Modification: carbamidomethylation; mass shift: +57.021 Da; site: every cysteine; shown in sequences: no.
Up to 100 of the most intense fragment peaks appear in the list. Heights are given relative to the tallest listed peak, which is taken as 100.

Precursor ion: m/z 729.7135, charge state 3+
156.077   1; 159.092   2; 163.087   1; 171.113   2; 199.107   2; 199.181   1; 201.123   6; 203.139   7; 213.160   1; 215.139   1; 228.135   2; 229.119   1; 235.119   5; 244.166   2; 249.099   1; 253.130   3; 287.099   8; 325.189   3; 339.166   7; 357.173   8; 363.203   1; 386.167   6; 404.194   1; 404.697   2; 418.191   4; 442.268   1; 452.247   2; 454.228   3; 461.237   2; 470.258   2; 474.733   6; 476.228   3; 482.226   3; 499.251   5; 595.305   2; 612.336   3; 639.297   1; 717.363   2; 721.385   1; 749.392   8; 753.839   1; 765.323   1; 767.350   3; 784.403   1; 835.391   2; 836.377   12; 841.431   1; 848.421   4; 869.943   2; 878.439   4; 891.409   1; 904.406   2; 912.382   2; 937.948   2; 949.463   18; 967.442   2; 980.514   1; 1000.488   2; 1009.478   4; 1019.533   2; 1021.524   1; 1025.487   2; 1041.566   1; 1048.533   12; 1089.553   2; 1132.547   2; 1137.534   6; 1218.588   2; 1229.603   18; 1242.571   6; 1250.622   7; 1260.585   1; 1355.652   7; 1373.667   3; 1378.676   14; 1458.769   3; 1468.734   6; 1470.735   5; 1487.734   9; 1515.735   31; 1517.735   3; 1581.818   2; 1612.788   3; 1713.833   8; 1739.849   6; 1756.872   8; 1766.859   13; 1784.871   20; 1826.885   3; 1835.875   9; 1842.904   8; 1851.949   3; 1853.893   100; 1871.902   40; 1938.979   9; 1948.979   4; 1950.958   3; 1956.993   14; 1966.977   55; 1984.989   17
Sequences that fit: {"DGNVLLHEMQIQHPTASLIA": 0.99}
Formula: C95H155N27O30S
Monoisotopic mass: 2186.1154 Da
Precursor mass error: +1.5 ppm
Share of listed intensity explained: 63%
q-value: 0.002
Protein match: Uncharacterized protein (NEMVEDRAFT_v1g160314, A7RLY5)
Protein's organism: Nematostella vectensis
Precursor neutral mass: 2186.119 Da
Order taken from the database: D1-N3, I19-A20
Fragment annotation:
203.139: y_2
287.099: b_3
386.167: b_4
499.251: b_5
612.336: b_6
749.392: b_7
878.439: b_8
1009.478: b_9
1137.534: b_10
1250.622: b_11
1378.676: b_12
1515.735: b_13
1612.788: b_14
1713.833: b_15
1784.871: b_16
1871.902: b_17
1984.989: b_18
482.226: b_5-NH3
595.305: b_6-NH3
848.421: b_15-H2O 2+
1766.859: b_16-H2O
1853.893: b_17-H2O
1966.977: b_18-H2O
1487.734: a_13
1756.872: a_16
1956.993: a_18
171.113: int. PT-CO
199.107: int. PT
201.123: int. SL
213.160: int. VL
235.119: int. HP
470.258: int. PTASL

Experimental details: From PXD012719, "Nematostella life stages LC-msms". The sample is from Nematostella vectensis. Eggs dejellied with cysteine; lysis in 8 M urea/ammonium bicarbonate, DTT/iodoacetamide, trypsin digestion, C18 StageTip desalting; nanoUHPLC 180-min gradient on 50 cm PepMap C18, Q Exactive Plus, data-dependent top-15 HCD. Proteins were digested with trypsin. These are deconvoluted peaks, so an ion of higher charge, the precursor included, can appear at its 1+ m/z.